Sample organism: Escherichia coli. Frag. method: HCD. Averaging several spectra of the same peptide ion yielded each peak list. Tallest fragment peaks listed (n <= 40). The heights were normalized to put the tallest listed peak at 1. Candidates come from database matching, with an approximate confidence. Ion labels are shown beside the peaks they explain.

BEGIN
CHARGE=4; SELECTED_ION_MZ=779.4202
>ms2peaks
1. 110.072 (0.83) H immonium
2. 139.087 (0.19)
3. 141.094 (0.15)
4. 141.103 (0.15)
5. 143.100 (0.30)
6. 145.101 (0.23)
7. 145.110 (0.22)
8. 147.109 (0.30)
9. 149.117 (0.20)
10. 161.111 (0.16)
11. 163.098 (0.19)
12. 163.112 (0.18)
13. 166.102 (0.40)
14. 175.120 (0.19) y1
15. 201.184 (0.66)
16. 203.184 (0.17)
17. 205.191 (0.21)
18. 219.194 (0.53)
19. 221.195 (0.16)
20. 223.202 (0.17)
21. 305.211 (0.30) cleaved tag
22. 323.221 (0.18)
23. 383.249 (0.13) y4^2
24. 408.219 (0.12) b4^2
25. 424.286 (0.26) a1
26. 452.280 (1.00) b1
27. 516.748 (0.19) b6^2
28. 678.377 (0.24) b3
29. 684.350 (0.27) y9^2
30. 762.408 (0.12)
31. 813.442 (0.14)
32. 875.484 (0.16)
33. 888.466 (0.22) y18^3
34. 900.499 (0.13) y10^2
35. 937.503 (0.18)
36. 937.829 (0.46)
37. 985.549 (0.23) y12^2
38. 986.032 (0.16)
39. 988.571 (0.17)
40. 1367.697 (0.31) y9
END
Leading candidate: (itraq8)-FPEHC(cam)GIGIK(itraq8)PC(cam)SEEGTK(itraq8)R
How sure: firm, 99%
Elemental formula: C114[13C]21H220N37[15N]3O39S2
Calculated monoisotopic mass: 3113.6518 Da
Cleavages seen: 9 of 18
From protein: Isocitrate dehydrogenase [NADP] (icd, P08200)
Protein positions: 190-208
Species: Escherichia coli